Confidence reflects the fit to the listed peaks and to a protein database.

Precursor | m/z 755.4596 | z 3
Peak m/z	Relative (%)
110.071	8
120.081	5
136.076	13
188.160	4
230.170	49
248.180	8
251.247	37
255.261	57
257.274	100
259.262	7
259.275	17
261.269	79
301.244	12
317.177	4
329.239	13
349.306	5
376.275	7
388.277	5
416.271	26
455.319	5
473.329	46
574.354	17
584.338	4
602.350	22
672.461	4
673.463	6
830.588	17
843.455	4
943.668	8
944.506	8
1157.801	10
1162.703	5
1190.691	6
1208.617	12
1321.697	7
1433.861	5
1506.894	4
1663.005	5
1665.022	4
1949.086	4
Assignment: (+229.16)-VSWPSGTYTLIK(+229.16)PK(+229.16)
Estimated confidence: confident, 99%
Explained intensity: 44%; Bond coverage: 11 of 13; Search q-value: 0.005; From protein: Apextrin C-terminal domain-containing protein (MGAL_10B000708, A0A8B6CCA8); Protein's organism: Mytilus galloprovincialis; Precursor neutral mass: 2263.357 Da; Cleavage: one end was not made by the enzyme; Order not shown by the fragments: P4-G6
Matched peaks:
  376.28 y1
  473.33 y2
  830.59 y3
  943.67 y4
  1157.80 y6
  1663.01 y11
  329.24 b1
  416.27 b2
  602.35 b3
  843.46 b6
  944.51 b7
  1208.62 b9
  1321.70 b10
  455.32 y2-H2O
  584.34 b3-H2O
  301.24 a1
  388.28 a2
  574.35 a3
  136.08 Imm-Y
  230.17 tag ion

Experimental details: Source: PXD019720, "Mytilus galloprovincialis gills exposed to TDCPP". The sample was obtained from Mytilus galloprovincialis. The sample: run type: fraction series; material: gills; mixed conditions: control, solvent control (acetone) and TDCPP 10 µg/L at 7 and 28 days; extract: high pH reversed-phase peptide fraction; fraction: fraction 8. Digestion enzyme: trypsin. Instrument = LTQ Orbitrap Elite.